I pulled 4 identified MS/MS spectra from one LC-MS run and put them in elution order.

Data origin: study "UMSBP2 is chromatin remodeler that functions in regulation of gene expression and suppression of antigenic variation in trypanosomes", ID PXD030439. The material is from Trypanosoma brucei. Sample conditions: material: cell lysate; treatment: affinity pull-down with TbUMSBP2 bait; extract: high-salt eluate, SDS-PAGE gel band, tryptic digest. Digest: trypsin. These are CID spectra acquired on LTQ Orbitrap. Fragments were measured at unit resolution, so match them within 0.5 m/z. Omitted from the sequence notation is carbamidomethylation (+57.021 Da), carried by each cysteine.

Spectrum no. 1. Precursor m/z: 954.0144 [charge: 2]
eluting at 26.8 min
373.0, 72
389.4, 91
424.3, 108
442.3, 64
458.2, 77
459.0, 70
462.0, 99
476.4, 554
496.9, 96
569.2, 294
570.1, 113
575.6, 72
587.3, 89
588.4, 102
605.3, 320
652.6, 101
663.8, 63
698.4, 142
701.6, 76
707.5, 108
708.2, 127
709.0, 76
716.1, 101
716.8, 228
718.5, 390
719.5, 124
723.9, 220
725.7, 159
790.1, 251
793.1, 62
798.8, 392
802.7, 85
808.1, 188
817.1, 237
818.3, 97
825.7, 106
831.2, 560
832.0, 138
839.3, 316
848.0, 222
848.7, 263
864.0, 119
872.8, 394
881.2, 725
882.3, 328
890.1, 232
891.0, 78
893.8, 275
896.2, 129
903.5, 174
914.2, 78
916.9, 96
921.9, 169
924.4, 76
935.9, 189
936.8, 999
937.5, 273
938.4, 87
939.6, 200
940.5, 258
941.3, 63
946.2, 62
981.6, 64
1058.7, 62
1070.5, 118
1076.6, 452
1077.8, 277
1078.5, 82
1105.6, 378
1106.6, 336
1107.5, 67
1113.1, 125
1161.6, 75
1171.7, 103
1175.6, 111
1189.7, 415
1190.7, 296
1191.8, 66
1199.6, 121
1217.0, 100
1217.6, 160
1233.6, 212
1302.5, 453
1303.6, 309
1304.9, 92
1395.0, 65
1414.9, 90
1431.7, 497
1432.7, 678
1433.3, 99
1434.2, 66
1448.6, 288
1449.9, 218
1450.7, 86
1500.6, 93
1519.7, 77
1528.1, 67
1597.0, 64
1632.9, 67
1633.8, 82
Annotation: 389.4 is y3; 442.3 is b4-NH3; 458.2 is y4-H2O; 476.4 is y4; 587.3 is y5-H2O; 605.3 is y5; 718.5 is y6; 719.5 is y6+i; 798.8 is y13(2+); 817.1 is b14(2+); 831.2 is y7; 832.0 is y7+i; 848.0 is y14(2+); 881.2 is b15(2+); 939.6 is b8; 1058.7 is b9-H2O; 1076.6 is b9; 1077.8 is b9+i; 1105.6 is y9; 1106.6 is y9+i; 1161.6 is a10; 1171.7 is b10-H2O; 1189.7 is b10; 1190.7 is b10+i; 1233.6 is y10; 1302.5 is b11; 1303.6 is b11+i; 1414.9 is b12-NH3; 1431.7 is b12; 1448.6 is y12; 1632.9 is b14; 1633.8 is b14+i
Putative IDs:
1) IVVFSQQHHILESNQK, near certain
Calculated mass: 1906.0061 Da

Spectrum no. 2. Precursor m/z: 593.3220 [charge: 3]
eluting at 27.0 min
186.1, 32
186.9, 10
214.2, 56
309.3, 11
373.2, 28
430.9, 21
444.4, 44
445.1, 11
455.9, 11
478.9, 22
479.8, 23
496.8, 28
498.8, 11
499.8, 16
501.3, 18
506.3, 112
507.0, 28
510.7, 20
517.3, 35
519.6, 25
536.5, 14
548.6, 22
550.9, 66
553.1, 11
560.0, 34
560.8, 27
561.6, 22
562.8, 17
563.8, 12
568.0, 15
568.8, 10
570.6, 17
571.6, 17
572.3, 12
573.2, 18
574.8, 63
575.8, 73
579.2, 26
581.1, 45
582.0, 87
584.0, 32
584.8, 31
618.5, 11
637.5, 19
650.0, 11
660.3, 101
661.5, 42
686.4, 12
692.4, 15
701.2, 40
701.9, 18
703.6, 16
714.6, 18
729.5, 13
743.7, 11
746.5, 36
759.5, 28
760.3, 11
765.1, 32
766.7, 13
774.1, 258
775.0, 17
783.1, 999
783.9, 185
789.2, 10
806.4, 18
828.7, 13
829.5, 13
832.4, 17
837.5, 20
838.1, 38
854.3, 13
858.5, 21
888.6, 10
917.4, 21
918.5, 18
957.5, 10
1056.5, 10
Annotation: 186.1 is a2; 214.2 is b2; 373.2 is y3; 430.9 is y8(2+); 444.4 is y4; 560.0 is b10(2+); 660.3 is y6; 661.5 is y6+i; 746.5 is b6; 759.5 is y7; 760.3 is y7+i; 774.1 is y14-H2O(2+); 783.1 is y14(2+); 917.4 is y9
Putative IDs:
1) NVYKIQN[+0.9840]GTVSEAVVR, very likely
Calculated mass: 1776.9370 Da

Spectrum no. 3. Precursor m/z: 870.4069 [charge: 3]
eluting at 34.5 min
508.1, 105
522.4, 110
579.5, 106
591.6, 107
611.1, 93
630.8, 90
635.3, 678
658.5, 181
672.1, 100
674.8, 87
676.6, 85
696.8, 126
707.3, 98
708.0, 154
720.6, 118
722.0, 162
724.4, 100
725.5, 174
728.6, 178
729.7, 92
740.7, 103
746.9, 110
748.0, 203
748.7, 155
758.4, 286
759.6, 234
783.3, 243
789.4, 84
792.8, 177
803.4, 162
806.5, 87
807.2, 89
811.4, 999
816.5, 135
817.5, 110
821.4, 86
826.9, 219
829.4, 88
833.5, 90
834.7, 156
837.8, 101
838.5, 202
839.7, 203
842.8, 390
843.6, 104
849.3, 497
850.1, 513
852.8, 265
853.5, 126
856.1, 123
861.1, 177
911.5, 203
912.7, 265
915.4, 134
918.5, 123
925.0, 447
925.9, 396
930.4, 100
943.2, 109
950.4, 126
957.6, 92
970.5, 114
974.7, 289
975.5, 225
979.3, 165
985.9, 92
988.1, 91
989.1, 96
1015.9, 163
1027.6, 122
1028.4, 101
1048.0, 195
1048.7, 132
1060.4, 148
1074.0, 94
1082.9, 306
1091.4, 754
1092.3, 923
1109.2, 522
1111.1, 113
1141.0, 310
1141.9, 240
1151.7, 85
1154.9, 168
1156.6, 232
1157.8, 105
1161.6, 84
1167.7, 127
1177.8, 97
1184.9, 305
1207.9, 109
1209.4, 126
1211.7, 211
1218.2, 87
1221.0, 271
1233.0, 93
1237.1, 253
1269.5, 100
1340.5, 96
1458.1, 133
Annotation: 635.3 is y5; 728.6 is b16(2+); 811.4 is y15(2+); 850.1 is b19(2+); 861.1 is y16(2+); 911.5 is y7; 925.0 is y18(2+); 970.5 is b11-H2O; 974.7 is y19(2+); 988.1 is b21(2+); 1048.0 is y20(2+); 1091.4 is y21(2+); 1141.0 is y22(2+); 1184.9 is y23(2+); 1218.2 is b25(2+); 1269.5 is y11; 1340.5 is b15
Putative IDs:
1) LGASVSM[+15.9949]VGAVGTDGDGADYIANFQR and a sodium ion in place of a proton (+21.982 Da), position not fixed by the fragments, very likely

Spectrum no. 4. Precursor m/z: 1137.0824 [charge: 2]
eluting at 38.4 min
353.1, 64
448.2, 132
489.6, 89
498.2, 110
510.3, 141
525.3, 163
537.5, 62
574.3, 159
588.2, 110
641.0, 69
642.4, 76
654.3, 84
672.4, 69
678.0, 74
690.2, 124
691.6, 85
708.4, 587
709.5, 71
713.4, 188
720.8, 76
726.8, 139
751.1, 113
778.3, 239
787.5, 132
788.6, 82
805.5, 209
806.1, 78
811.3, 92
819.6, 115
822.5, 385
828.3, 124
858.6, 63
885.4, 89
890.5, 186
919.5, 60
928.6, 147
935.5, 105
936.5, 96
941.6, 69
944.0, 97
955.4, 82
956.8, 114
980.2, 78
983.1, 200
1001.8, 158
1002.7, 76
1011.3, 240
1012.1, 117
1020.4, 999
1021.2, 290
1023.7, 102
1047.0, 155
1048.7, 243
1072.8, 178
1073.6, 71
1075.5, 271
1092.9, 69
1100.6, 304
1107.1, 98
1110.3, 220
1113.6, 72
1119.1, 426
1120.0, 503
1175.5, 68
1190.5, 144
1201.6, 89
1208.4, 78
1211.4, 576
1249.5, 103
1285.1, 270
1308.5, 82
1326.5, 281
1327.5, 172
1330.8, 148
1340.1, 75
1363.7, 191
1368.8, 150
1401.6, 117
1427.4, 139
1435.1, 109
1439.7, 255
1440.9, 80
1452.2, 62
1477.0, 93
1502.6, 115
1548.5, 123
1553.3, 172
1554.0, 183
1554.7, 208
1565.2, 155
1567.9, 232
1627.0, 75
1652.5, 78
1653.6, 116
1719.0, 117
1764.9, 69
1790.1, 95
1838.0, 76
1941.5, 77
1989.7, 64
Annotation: 510.3 is y4; 708.4 is y6; 709.5 is y6+i; 805.5 is y7-NH3; 822.5 is y7; 919.5 is a9; 935.5 is y8; 1020.4 is y18(2+); 1048.7 is y9; 1208.4 is b11-NH3; 1211.4 is y10; 1326.5 is y11; 1327.5 is y11+i; 1439.7 is y12; 1440.9 is y12+i; 1554.0 is y13; 1838.0 is y16-NH3
Putative IDs:
1) FSPSTTVNLDYLLNPTPEHK, near certain
Calculated mass: 2272.1376 Da